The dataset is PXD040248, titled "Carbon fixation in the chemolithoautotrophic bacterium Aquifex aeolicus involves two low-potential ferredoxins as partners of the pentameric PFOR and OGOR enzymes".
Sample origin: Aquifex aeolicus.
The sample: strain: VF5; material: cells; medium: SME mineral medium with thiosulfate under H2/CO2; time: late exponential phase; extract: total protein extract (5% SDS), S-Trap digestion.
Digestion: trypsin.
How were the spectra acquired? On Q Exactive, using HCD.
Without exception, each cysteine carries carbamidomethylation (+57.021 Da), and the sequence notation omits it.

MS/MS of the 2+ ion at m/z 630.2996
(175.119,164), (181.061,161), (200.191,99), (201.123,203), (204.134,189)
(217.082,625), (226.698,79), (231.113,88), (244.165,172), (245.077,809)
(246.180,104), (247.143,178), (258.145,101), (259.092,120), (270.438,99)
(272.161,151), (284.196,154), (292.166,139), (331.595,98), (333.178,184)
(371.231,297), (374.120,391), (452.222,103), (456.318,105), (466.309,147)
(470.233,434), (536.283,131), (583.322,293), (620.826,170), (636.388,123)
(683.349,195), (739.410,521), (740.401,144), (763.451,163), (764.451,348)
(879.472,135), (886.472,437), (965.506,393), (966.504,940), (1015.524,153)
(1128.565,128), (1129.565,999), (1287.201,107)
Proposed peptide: DEEFGVIHEGK
Estimated confidence: secure
PTMs: none
Precursor mass error: +1.3 ppm
Bond coverage: 7 of 10
Taxon: Aquifex aeolicus
Neutral mass: 1258.585 Da
Stretches of unproven order: D1-E2, G5-V6, G10-K11
Assigned peaks:
(175.119,164) none, (181.061,161) none, (200.191,99) none, (201.123,203) none, (204.134,189) y2
(217.082,625) a2, (226.698,79) none, (231.113,88) none, (244.165,172) none, (245.077,809) b2
(246.180,104) none, (247.143,178) none, (258.145,101) none, (259.092,120) none, (270.438,99) none
(272.161,151) none, (284.196,154) none, (292.166,139) y5++, (331.595,98) none, (333.178,184) y3
(371.231,297) none, (374.120,391) b3, (452.222,103) y4-H2O, (456.318,105) none, (466.309,147) none
(470.233,434) y4, (536.283,131) none, (583.322,293) y5, (620.826,170) none, (636.388,123) none
(683.349,195) none, (739.410,521) y7, (740.401,144) none, (763.451,163) none, (764.451,348) none
(879.472,135) none, (886.472,437) y8, (965.506,393) none, (966.504,940) none, (1015.524,153) y9
(1128.565,128) none, (1129.565,999) none, (1287.201,107) none